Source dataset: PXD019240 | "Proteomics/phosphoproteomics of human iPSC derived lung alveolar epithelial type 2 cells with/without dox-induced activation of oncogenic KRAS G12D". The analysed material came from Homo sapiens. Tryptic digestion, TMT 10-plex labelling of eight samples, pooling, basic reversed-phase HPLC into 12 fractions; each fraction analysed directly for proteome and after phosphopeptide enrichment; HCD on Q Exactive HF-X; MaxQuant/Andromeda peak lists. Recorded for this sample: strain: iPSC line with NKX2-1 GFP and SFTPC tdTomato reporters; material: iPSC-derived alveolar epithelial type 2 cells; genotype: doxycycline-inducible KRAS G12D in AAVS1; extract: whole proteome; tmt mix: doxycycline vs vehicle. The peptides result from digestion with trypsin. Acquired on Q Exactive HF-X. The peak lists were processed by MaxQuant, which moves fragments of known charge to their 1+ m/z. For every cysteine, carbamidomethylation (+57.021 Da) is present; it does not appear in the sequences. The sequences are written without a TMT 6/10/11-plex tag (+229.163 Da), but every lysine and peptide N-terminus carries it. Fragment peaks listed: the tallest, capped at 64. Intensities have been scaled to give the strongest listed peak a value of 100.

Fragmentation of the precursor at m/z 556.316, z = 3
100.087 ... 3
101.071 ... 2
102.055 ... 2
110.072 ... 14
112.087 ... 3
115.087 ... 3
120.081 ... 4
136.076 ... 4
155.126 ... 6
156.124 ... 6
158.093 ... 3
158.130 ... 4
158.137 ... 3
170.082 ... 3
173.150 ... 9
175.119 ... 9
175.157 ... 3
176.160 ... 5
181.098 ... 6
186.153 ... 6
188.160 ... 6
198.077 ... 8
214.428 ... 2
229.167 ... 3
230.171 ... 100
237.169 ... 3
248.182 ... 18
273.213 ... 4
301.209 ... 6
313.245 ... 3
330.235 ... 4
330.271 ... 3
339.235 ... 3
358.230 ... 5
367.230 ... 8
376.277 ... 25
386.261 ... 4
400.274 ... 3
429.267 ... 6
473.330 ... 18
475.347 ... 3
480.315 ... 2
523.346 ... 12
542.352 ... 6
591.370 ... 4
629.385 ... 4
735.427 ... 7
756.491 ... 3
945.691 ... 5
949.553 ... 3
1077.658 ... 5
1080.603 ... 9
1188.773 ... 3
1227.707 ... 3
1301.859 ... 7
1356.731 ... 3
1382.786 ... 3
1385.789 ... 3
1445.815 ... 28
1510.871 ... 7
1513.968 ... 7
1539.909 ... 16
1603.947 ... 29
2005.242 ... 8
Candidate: QAISM(ox)RPDFK 90%
PTMs: oxidation on M5
Matched intensity: 37%
Backbone bonds with an ion: 7 of 9
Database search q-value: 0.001
Protein: Protein O-mannosyl-transferase TMTC3 (TMTC3, Q6ZXV5)
Protein positions: 554-563
Protein's organism: Homo sapiens
Neutral mass: 1665.926 Da
Peak labels: 376.277 (y_1+), 523.346 (y_2+), 735.427 (y_4+), 358.230 (b_1+), 429.267 (b_2+), 542.352 (b_3+), 629.385 (b_4+), 1080.603 (b_8-CH4SO+), 330.235 (a_1+), 101.071 (Imm-Q), 112.087 (Imm-R-NH3), 120.081 (Imm-F), 230.171 (tag ion)